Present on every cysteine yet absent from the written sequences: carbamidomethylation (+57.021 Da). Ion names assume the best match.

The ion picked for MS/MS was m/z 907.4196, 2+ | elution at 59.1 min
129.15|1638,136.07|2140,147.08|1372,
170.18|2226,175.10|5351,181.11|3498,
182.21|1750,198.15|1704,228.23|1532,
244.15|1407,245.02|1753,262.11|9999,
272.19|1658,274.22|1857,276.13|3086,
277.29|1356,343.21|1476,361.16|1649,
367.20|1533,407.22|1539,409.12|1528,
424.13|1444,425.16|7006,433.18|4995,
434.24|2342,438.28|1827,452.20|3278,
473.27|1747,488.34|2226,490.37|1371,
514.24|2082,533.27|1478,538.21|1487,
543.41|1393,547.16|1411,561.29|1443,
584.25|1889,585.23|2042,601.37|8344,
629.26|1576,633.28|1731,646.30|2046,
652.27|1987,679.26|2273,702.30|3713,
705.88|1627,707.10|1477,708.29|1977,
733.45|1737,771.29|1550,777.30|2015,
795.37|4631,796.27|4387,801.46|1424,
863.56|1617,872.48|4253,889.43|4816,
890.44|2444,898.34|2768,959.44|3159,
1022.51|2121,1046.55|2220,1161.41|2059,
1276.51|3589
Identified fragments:
| m/z | ion |
|---|---|
| 175.10 | y1 +R |
| 274.22 | y2 +V |
| 601.37 | y5 +PTE |
| 702.30 | y6 +T |
| 872.48 | y8 +GL |
| 959.44 | y9 +S |
| 1046.55 | y10 +S |
| 1276.51 | y12 +DD |
| 262.11 | b2 +NM(+15.99) |
| 425.16 | b3 +Y |
| 538.21 | b4 +I |
| 244.15 | b2-H2O |
| 245.02 | b2-NH3 |
| 407.22 | b3-H2O |
| 898.34 | p-H2O^2+ |
| 136.07 | immonium Y |
Putative peptide: NM(+15.99)YIDDSSGLTPTEVR
Match probability: 99%
Also possible: -
Modifications: oxidation on M2
Mass error: +2.6 ppm
Explained intensity: 38%
Bonds covered: 10 of 15
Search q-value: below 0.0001
Precursor neutral mass: 1812.825 Da

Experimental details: Species sampled: Salmonella phage SPN3US. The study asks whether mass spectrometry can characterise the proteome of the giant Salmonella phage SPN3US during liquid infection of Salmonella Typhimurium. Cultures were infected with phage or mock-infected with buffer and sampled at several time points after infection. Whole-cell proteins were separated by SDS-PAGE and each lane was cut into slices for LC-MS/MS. Sample conditions: material: cells; medium: M9CA medium with glucose. Proteins were cut into peptides with trypsin. Note that the instrument was Orbitrap Fusion Lumos. Fragment masses are of low resolution, good to about 0.5 m/z.